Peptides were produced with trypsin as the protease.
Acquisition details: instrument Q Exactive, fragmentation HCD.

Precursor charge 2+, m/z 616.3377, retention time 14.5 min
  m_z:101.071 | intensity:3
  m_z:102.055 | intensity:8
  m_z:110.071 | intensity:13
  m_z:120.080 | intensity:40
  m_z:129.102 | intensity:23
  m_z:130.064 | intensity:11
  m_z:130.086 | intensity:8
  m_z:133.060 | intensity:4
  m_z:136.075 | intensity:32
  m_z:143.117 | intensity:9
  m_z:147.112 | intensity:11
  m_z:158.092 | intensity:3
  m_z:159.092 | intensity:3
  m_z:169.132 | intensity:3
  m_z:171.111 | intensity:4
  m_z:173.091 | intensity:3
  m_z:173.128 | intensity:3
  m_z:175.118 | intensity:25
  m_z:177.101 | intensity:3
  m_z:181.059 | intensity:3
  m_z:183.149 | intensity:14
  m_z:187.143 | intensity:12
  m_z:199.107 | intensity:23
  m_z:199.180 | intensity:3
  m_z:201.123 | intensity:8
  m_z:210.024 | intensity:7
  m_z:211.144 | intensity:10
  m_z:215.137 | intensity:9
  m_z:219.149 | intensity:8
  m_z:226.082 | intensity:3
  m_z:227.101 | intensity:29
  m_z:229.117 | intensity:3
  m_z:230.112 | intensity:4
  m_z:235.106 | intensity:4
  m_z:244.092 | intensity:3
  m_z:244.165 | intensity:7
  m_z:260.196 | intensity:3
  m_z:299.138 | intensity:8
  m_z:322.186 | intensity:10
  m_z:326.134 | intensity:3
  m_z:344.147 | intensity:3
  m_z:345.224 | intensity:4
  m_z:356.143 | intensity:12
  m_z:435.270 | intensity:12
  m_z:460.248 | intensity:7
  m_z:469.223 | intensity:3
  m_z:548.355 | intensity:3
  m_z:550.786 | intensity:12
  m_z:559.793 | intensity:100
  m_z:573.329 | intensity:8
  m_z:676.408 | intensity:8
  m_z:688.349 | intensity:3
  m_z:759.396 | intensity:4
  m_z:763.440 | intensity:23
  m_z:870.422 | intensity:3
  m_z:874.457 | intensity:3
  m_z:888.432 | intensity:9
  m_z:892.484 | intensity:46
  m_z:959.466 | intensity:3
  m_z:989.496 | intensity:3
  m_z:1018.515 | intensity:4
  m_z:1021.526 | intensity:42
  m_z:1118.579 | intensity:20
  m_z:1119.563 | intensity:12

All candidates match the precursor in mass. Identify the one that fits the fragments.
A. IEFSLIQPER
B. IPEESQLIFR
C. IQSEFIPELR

Pick B, IPEESQLIFR. How many b and y ions match? 3 for A, 12 for B and 3 for C.

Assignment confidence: 0.99
What each peak is:
* 175.118 = y1
* 322.186 = y2
* 435.270 = y3
* 548.355 = y4
* 676.408 = y5
* 763.440 = y6
* 892.484 = y7
* 1021.526 = y8
* 1118.579 = y9
* 559.793 = y9++
* 211.144 = b2
* 469.223 = b4
* 158.092 = y1-NH3
* 550.786 = y9-H2O++
* 183.149 = a2
* 199.107 = internal PE-CO
* 227.101 = internal PE
* 356.143 = internal PEE
* 101.071 = Q immonium
* 102.055 = E immonium
* 120.080 = F immonium